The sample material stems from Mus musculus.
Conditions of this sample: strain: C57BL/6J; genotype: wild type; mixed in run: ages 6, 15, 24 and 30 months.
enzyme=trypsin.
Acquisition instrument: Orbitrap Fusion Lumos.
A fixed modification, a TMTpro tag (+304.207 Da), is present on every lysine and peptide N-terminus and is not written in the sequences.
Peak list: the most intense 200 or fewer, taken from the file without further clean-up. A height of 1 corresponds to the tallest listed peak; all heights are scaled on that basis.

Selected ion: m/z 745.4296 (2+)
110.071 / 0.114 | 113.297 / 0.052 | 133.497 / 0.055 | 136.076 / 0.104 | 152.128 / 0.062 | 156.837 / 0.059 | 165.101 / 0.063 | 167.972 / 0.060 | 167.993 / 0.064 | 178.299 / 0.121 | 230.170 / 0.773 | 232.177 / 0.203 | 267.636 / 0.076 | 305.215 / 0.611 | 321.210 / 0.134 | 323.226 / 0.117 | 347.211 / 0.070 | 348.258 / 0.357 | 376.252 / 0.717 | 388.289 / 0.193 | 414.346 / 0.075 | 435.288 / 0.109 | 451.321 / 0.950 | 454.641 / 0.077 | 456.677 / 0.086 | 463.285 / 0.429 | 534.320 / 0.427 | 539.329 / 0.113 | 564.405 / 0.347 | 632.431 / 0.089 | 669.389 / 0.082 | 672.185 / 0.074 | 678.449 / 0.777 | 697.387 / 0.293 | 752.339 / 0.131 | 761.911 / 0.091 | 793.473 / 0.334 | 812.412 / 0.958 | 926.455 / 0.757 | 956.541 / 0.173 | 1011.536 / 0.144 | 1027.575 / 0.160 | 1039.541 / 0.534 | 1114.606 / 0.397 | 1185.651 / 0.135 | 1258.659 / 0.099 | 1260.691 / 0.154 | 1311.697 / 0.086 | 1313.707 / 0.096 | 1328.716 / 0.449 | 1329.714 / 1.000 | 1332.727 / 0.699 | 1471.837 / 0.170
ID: ASAYN[Deamidated]NLK [0.99]
Mods: deamidation on N5 | Elemental formula: C54[13C]14H110N12[15N]4O20 | Calculated mass: 1488.8433 Da | Precursor error: +0.9 ppm | Share of listed intensity explained: 59% | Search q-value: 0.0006 | From protein: V-type proton ATPase subunit C 1 (Atp6v1c1, Q9Z1G3) | Location: 140-147 | Protein's organism: Mus musculus | Observed mass: 1488.845 Da
Assigned peaks:
136.08	imm. Y
305.22	whole tag
348.26	a1
376.25	b1
435.29	a2
451.32	y1
463.29	b2
534.32	b3
564.41	y2
669.39	a4
678.45	y3
697.39	b4
793.47	y4
812.41	b5
926.46	b6
956.54	y5
1027.58	y6
1039.54	b7
1114.61	y7